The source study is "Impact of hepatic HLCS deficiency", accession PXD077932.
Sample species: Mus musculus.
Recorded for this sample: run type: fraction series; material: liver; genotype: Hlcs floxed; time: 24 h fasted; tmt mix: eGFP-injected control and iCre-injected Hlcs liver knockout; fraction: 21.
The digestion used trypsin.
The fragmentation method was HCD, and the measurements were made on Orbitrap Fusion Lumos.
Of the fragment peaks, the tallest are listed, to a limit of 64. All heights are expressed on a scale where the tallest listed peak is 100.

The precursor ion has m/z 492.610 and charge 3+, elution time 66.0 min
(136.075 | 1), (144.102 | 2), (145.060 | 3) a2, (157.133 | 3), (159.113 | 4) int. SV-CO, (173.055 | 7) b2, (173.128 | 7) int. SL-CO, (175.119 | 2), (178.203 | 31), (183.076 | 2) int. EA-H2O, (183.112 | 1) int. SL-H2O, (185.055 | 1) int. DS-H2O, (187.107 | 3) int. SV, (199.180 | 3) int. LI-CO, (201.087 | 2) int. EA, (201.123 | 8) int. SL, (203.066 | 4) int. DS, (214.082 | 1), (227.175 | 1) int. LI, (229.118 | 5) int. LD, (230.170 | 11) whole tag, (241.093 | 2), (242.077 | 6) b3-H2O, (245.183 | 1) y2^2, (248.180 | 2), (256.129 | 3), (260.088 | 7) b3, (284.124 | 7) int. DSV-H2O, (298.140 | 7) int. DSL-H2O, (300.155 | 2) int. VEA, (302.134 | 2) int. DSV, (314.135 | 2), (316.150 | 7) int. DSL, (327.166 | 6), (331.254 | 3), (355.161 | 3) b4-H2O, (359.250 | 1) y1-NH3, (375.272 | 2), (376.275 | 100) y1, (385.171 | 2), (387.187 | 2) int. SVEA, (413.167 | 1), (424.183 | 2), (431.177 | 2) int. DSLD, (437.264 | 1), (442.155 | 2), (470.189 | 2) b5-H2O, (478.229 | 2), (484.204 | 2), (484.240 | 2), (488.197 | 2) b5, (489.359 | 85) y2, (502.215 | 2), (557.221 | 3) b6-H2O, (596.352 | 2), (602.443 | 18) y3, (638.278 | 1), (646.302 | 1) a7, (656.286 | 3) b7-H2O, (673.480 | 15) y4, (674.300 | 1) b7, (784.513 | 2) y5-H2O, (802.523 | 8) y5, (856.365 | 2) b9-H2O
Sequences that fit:
1) GDSLDSVEALIK(+229.16) (50%)
2) GDSLDSVEALLK(+229.16) (50%)